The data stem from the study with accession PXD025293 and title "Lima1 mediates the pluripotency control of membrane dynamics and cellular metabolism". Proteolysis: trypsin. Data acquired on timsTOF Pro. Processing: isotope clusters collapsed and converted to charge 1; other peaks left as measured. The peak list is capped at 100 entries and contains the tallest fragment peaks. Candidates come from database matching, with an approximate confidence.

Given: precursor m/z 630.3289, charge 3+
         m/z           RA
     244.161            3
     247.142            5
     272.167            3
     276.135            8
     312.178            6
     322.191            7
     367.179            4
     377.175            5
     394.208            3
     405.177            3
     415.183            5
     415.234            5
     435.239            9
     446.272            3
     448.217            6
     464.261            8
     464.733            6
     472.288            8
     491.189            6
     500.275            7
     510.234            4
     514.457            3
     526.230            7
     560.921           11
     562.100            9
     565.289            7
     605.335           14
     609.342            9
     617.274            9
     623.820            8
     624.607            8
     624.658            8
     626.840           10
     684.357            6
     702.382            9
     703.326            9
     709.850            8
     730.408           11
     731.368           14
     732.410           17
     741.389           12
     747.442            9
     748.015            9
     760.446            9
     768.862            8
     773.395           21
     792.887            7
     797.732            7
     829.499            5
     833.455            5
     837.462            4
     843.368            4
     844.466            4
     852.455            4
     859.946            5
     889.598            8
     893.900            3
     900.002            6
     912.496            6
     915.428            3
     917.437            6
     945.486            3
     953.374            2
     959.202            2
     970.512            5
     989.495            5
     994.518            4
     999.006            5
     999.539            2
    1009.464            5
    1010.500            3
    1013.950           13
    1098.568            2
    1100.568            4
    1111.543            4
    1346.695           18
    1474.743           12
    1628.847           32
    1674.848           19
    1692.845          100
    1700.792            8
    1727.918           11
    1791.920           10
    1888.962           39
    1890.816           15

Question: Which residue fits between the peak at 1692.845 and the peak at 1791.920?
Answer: That is a gap of 99.075, so it matches valine (V) (residue mass 99.068).

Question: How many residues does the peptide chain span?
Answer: The peptide has 16 residues.

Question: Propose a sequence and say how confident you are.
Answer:
- PVFAQTFQHTM(+15.99)LPSIR | 99%

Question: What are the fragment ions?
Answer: 1692.85 y14 | 1888.96 parent | 1628.85 y14-CH4SO | 773.40 y13++ | 1674.85 y14-H2O | 1346.70 y11 | 732.41 y6 | 1474.74 y12 | 1727.92 y15-CH4SO | 1791.92 y15 | 624.66 parent-NH3+++ | 472.29 y4 | 792.89 b14-NH3++ | 448.22 internal FAQT | 415.23 b4 | 970.51 y8 | 833.46 y7 | 1098.57 y9

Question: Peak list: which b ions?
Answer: b4.

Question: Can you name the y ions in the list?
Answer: y4, y6, y7, y8, y9, y11, y12, y13, y14 and y15.

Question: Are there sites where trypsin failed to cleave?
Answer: Zero.

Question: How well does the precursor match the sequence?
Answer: Calculated m/z: 630.3295; error: -0.9 ppm.